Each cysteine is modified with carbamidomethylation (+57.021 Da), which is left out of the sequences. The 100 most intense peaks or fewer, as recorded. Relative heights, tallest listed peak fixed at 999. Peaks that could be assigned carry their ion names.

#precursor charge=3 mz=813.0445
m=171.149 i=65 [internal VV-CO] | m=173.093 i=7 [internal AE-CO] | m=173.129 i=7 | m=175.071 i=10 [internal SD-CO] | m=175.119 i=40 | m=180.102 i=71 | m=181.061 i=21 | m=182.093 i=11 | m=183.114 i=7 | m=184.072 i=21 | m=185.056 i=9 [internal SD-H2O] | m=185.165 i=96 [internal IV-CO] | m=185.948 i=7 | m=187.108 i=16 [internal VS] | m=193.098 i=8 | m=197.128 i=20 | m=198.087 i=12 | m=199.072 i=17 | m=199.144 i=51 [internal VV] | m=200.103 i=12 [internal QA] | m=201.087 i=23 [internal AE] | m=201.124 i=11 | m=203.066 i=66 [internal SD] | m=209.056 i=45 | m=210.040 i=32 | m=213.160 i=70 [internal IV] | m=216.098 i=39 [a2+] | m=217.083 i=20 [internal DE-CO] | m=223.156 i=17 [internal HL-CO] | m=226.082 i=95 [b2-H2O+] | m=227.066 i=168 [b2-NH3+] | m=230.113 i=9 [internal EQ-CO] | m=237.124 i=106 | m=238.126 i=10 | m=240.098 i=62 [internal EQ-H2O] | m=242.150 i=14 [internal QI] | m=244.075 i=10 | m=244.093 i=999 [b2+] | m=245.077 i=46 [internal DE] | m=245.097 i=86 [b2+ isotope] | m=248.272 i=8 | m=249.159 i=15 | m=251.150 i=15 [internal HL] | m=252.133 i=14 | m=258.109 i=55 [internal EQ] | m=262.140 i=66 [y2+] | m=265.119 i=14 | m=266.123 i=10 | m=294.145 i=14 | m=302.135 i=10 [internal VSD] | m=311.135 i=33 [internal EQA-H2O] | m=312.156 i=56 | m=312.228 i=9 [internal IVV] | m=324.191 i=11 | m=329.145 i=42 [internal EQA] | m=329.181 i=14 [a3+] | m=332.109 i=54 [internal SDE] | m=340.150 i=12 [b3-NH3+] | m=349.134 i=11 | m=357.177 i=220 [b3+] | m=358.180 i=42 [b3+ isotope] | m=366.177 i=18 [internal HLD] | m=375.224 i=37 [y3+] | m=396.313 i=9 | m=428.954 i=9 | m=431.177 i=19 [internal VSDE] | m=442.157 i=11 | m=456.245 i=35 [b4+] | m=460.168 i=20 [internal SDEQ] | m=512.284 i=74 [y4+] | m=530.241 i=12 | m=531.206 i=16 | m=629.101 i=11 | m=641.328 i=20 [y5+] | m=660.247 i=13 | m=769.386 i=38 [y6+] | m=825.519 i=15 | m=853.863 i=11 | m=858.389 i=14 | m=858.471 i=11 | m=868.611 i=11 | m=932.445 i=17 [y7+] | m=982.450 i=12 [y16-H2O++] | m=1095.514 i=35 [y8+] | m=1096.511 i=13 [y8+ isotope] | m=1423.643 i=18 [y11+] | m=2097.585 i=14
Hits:
1. DQIVVSDEQAEQYYQEHLDK	very high
Modifications: none
Chemical formula: C105H157N27O40
Theoretical neutral mass: 2436.1081 Da
Bond coverage: 11 of 19
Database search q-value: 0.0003

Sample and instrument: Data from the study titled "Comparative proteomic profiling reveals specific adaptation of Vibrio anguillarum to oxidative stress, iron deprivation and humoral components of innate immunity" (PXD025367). Source organism: Vibrio anguillarum. Digestion: trypsin. Which instrument and fragmentation? Q Exactive and HCD.